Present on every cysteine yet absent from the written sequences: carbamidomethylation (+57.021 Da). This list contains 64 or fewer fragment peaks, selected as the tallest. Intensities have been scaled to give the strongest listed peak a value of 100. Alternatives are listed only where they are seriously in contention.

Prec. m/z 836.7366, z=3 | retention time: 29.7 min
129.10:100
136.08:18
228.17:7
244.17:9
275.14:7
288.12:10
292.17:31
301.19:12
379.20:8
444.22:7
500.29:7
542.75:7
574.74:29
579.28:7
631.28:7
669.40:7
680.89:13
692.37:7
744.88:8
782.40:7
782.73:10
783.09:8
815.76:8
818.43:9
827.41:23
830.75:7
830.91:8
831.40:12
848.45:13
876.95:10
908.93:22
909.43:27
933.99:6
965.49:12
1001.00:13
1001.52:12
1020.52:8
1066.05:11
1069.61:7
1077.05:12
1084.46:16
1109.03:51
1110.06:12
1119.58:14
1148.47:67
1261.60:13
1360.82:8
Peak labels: 244.17 (y2) | 301.19 (y3) | 500.29 (y5) | 1148.47 (y10) | 574.74 (y10++) | 631.28 (y11++) | 744.88 (y13++) | 908.93 (y17++) | 965.49 (y18++) | 1001.00 (y19++) | 1109.03 (y21++) | 292.17 (b2) | 379.20 (b3) | 579.28 (b5) | 692.37 (b6) | 848.45 (b8) | 1020.52 (b10) | 1119.58 (b11) | 680.89 (b13++) | 129.10 (y1-H2O) | 275.14 (b2-NH3) | 830.75 (prec-H2O+++) | 228.17 (int. VK) | 288.12 (int. SEA) | 136.08 (immonium Y) | 909.43 (y17++ M+1)
Candidate peptides: {"YKSEALGVGDVKLPCEM[+15.9949]DAQGPK": "99%"}
Modified residues: oxidation on M17
Calculated mass: 2507.2036 Da
Source protein: Testin (TES, Q9UGI8)
Position in protein: 182-204
Neutral mass: 2507.188 Da

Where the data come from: Origin (species): Homo sapiens. For digestion, trypsin was used. Dissociation method: HCD.